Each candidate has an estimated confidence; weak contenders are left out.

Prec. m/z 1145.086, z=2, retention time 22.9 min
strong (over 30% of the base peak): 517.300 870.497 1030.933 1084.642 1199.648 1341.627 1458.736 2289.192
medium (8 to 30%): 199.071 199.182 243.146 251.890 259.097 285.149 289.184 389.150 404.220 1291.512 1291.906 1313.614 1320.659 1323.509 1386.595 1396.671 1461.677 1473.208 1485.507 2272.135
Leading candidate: LLEELYNSQDDVPQKLDAAK (highly likely)
Monoisotopic mass: 2288.1536 Da
Bond coverage: 5 of 19
Precursor neutral mass: 2288.157 Da
Order not shown by the fragments: L1-Q9, D10-V12, P13-K15, A18-K20
Matched peaks: a2 199.182, y3 289.184, y4 404.220, y5 517.300, y8 870.497, y11 1199.648

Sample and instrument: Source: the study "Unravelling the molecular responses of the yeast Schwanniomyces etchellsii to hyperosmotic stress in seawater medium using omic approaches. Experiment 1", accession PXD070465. The sample: organism: Schwanniomyces etchellsii; strain: CECT 11406; material: yeast cells. enzyme=trypsin. Instrument | TripleTOF 6600+.